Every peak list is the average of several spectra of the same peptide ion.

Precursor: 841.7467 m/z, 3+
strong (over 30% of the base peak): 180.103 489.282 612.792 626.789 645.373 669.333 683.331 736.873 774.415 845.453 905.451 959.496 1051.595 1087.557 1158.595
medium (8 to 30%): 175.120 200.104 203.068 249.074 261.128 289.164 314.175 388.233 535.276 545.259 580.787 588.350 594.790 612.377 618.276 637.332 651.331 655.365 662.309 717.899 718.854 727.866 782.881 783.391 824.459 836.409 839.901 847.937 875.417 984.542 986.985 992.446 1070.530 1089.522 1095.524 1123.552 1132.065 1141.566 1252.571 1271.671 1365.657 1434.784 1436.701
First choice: LM(ox)KEDRDANYIAQNAEGVTVNR (secure, 99%)
Elemental formula: C104H171N33O38S | Cleavages seen: 14 of 21 | Species: Escherichia coli | Order taken from the database: L1-M2, K3-N9
Ions assigned:
y11 1158.595
y9 959.496
y7 774.415
y6 645.373
b10++ 626.789
y8 845.453
y10 1087.557
y4 489.282
b11++ 683.331
y10-NH3 1070.530
b11 1365.657
b9++ 545.259
y11-NH3 1141.566
b12++ 718.854
b10 1252.571
b12 1436.701
b13++ isotope 783.391
y20++ 1132.065
y1 175.120
b10-NH3++ 618.276
b13++ 782.881
b2 261.128
b14++ 839.901
y12 1271.671
y20-NH3++ 1123.552
y2 289.164
b15++ 875.417
y10-H2O++ 535.276
y5 588.350
internal AQ 200.104
y3 388.233

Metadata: Derived from Escherichia coli. Note that fragmentation was by HCD.